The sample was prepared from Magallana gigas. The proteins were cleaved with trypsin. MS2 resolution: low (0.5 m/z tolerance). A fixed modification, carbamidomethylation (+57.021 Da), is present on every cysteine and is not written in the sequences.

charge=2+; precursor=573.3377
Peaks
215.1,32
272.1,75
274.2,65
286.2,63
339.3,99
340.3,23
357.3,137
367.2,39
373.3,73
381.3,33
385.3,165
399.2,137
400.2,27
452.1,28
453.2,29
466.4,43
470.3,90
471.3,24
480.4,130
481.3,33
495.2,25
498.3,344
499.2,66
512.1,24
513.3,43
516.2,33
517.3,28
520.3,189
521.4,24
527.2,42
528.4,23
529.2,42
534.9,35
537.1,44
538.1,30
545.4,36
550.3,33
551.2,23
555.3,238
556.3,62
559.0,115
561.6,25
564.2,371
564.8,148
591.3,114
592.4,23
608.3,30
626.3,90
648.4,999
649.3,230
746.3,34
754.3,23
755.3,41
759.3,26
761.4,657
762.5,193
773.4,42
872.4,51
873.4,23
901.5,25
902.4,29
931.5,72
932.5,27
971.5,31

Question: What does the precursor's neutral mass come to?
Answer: That works out to 1144.661 Da: (m/z − 1.00728) × 2.

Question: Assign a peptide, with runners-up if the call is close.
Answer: VDGLLGAFVVR
Conf.: 99%

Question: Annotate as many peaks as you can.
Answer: y2 = 274.2, y3 = 373.3, y4 = 520.3, y5 = 591.3, y6 = 648.4, y7 = 761.4, y9 = 931.5, b2 = 215.1, b3 = 272.1, b4 = 385.3, b5 = 498.3, b6 = 555.3, b7 = 626.3, b8 = 773.4, b9 = 872.4, b10 = 971.5, b4-18 = 367.2, b5-18 = 480.4, b7-18 = 608.3, b8-18 = 755.3, a4 = 357.3, a5 = 470.3, p-18^2 = 564.2, b5-18 M+1 = 481.3, b5 M+1 = 499.2, y4 M+1 = 521.4, b6 M+1 = 556.3, y5 M+1 = 592.4, y6 M+1 = 649.3, y7 M+1 = 762.5, b9 M+1 = 873.4, y9 M+1 = 932.5

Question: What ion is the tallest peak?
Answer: Ion y6 is the peak at m/z 648.4: the last 6 residues (GAFVVR), charge 1+.

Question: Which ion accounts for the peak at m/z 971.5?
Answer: m/z 971.5 = b10; the first 10 residues (VDGLLGAFVV), charge 1+.

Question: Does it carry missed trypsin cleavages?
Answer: None.